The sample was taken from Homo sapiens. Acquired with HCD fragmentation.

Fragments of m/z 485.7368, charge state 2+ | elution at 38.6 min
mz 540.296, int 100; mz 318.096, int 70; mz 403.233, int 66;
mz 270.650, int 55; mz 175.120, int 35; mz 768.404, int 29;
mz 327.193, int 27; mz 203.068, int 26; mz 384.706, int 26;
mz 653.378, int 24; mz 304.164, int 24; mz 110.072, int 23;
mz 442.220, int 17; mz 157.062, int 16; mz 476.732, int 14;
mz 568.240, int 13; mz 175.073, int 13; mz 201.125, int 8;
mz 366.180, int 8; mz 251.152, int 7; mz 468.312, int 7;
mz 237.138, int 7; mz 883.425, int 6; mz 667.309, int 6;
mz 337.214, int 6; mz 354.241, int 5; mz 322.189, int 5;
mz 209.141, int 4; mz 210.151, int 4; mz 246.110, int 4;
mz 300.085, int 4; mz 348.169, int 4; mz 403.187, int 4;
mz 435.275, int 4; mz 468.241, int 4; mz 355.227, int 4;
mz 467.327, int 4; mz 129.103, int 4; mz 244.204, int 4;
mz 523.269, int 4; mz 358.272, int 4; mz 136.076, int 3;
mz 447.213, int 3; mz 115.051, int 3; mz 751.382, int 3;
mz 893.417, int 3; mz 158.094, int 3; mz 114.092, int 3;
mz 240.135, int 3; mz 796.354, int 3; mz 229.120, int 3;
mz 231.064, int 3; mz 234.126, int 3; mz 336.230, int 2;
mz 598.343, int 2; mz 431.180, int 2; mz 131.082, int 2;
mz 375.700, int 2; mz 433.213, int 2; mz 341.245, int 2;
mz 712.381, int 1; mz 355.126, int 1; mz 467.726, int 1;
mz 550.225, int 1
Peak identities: 175.120 y1 | 304.164 y2 | 403.233 y3 | 540.296 y4 | 270.650 y4(2+) | 653.378 y5 | 327.193 y5(2+) | 768.404 y6 | 384.706 y6(2+) | 883.425 y7 | 442.220 y7(2+) | 203.068 b2 | 318.096 b3 | 431.180 b4 | 568.240 b5 | 667.309 b6 | 796.354 b7 | 158.094 y1-NH3 | 523.269 y4-NH3 | 751.382 y6-NH3 | 375.700 y6-H2O(2+) | 433.213 y7-H2O(2+) | 300.085 b3-H2O | 550.225 b5-H2O | 175.073 a2 | 403.187 a4 | 476.732 precursor-H2O(2+) | 201.125 int DL-CO | 209.141 int HV-CO | 229.120 int DL | 231.064 int DD | 237.138 int HV | 251.152 int LH | 366.180 int DLH | 110.072 imm H
Peptide: SDDLHVER (prob. 0.99)
Chemical formula: C39H63N13O16; Calculated mass: 969.4516 Da; From protein: Large ribosomal subunit protein mL55 (MRPL55, Q7Z7F7); Position in protein: 111-118; Precursor neutral mass: 969.459 Da; Stretches of unproven order: none